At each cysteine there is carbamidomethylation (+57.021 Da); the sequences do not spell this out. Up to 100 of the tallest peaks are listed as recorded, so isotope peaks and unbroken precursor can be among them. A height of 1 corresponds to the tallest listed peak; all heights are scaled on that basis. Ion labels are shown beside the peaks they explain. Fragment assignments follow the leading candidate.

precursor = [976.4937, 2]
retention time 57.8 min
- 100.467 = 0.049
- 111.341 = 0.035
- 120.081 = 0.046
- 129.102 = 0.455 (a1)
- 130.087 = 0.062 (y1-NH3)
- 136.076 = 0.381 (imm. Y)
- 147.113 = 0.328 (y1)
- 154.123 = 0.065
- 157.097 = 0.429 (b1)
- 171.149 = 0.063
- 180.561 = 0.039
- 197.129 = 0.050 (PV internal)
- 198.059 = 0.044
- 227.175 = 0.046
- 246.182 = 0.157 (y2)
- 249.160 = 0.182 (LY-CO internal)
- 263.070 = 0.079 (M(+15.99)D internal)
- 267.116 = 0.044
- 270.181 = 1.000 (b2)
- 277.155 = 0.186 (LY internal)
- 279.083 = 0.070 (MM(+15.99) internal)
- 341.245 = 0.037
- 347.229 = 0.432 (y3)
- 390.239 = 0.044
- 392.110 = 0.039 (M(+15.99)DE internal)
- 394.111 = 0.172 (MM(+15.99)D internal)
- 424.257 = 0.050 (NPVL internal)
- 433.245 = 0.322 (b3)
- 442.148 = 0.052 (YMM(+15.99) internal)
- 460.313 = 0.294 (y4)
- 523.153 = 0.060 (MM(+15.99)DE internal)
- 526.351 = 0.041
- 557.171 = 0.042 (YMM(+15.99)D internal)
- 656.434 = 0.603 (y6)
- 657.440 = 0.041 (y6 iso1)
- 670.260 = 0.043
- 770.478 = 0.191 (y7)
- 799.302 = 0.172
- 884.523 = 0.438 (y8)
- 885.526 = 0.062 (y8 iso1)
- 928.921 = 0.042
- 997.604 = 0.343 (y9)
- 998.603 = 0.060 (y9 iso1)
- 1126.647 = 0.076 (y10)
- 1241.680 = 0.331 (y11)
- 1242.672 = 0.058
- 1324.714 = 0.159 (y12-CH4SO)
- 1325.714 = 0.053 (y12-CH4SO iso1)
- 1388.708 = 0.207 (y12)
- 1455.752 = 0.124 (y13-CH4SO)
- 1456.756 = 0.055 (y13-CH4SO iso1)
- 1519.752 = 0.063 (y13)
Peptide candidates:
  (+43.01)-ILYMM(+15.99)DEINNPVLTVK 0.85
Modified residues: carbamylation on the N-terminus and oxidation on M5 | Calculated monoisotopic mass: 1950.9795 Da | Precursor error: -3.4 ppm | Bond coverage: 14 of 15

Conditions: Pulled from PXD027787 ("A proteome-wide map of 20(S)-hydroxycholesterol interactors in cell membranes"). Material from Mus musculus was analysed. A biotinylated, photoreactive chemoproteomics probe mimicking the osteogenic oxysterol 20(S)-hydroxycholesterol was used to map its protein interactors in membranes of living mouse fibroblasts. Probe pulldowns with competition by 20(S)-hydroxycholesterol and related sterols were quantified by TMT multiplexing or label-free analysis. Sample details: strain: NIH3T3; material: cell lysate; extract: biotinylated 20(S)-hydroxycholesterol probe pulldown. Enzyme used for proteolysis: trypsin. The method of fragmentation was HCD.